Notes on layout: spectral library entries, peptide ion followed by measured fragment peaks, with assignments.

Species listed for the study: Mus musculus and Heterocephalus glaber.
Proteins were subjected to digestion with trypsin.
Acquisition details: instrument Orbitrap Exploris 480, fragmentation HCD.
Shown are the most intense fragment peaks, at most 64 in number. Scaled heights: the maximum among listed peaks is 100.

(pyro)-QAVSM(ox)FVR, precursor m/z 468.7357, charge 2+
111.698 4
120.081 7 immonium F
125.056 4
129.103 5
136.076 23
146.929 4
153.068 6
155.082 7 a2
175.119 44 y1
183.077 5 b2
187.144 5
217.066 6 int SM(ox)-18
227.919 5
227.944 69
229.119 4
235.075 7 int SM(ox)
235.143 4
254.151 10 a3
258.170 4
274.188 14 y2
282.145 10 b3
296.168 19 y5-64^2
299.139 14
304.444 4
328.168 7 y5^2
342.208 4
351.166 14 b4-18
369.180 7 b4
404.230 5 y3-17
405.224 13
421.256 64 y3
434.208 5
436.737 9 parent-64^2
452.209 4
466.252 12
498.202 6 b5-18
504.295 20 y4-64
537.290 9
568.294 24 y4
573.312 8
591.326 100 y5-64
595.368 5
637.316 5 y5-18
652.313 10
655.323 78 y5
690.390 10 y6-64
765.398 12
Confidence: secure, 99%

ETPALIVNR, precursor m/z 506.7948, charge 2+
120.081 10
129.581 4
140.071 15
141.103 27 int PA-28
144.427 5
158.080 9
161.100 5
169.097 35 int PA
175.119 19 y1
179.707 5
185.092 17
203.102 16 a2
206.762 5
213.088 11 b2-18
227.923 14
227.955 46
231.098 7 b2
234.124 7
272.136 10 y2-17
282.182 26 int PAL
285.451 5
289.162 10 y2
292.130 7
309.077 5
310.141 15 b3-18
381.176 13 b4-18
388.231 47 y3
391.749 61 y7^2
395.272 5
418.198 6
446.355 5
501.317 80 y4
581.268 12
614.399 100 y5
685.436 75 y6
751.374 26
782.489 99 y7
829.815 6
Confidence: secure, 99%